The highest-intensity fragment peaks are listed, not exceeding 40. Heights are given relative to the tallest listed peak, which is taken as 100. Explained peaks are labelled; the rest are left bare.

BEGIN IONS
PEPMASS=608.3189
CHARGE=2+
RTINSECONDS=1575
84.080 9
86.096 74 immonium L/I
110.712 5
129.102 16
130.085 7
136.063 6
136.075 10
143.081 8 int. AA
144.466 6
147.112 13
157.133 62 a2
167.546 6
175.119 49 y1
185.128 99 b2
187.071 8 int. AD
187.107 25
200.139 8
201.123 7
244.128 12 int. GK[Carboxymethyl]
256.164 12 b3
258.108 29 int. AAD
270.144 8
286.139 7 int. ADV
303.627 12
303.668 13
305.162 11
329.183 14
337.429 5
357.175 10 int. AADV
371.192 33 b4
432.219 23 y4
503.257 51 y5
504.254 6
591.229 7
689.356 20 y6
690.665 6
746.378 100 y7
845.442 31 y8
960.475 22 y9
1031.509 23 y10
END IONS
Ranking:
* LAADVGK[Carboxymethyl]AGAER (confidence 0.75)
* something unlisted (confidence 0.25)
Measured neutral mass: 1214.623 Da

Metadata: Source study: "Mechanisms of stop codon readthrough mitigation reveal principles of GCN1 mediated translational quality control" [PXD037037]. The study covers Caenorhabditis elegans and Homo sapiens. enzyme=trypsin. Precursors were fragmented using HCD; instrument: Q Exactive HF.